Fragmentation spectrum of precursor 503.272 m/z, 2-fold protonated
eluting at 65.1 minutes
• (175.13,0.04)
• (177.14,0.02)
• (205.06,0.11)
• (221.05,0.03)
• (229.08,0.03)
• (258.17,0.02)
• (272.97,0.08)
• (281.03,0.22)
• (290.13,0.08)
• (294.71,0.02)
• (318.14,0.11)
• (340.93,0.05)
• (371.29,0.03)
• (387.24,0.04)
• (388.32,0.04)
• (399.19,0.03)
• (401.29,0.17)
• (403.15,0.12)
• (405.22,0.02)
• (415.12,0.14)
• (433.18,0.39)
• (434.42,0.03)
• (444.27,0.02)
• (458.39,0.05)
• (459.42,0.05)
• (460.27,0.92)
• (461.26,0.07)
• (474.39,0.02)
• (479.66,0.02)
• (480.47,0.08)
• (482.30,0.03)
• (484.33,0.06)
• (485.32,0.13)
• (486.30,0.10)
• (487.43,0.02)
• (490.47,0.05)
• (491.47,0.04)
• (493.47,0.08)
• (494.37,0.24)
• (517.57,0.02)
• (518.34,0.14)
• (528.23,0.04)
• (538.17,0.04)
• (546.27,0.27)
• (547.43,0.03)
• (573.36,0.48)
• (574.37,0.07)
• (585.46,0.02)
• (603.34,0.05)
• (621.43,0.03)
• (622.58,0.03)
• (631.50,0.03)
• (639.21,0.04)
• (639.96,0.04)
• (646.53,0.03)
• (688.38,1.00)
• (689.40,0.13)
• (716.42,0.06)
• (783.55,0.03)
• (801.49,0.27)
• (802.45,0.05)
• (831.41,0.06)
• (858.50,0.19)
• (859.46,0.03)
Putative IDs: {"FGIDLGLDR": 0.99}
Chemical formula: C45H72N12O14; Bond coverage: 8 of 8; Protein match: tetrahydrofolate synthase (SAMN02745229_01951, A0A1M5Z306); Protein positions: 19-27; Observed mass: 1004.529 Da; Stretches of unproven order: none
Assigned peaks: 175.13 (y1 +R); 403.15 (y3 +LD); 460.27 (y4 +G); 573.36 (y5 +L); 688.38 (y6 +D); 801.49 (y7 +I); 401.29 (y7 2+); 858.50 (y8 +G); 205.06 (b2 +FG); 318.14 (b3 +I); 433.18 (b4 +D); 546.27 (b5 +L); 603.34 (b6 +G); 716.42 (b7 +L); 831.41 (b8 +D); 415.12 (b4-H2O); 528.23 (b5-H2O); 177.14 (a2); 405.22 (a4); 494.37 (p-H2O 2+); 461.26 (y4 isotope); 547.43 (b5 isotope); 574.37 (y5 isotope); 689.40 (y6 isotope); 802.45 (y7 isotope); 859.46 (y8 isotope)

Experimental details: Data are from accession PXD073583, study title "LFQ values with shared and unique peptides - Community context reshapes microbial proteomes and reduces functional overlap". The sample: medium: YCFA medium. The enzyme used for digestion was trypsin. The spectra were recorded with CID fragmentation. Fragment masses are of low resolution, good to about 0.5 m/z.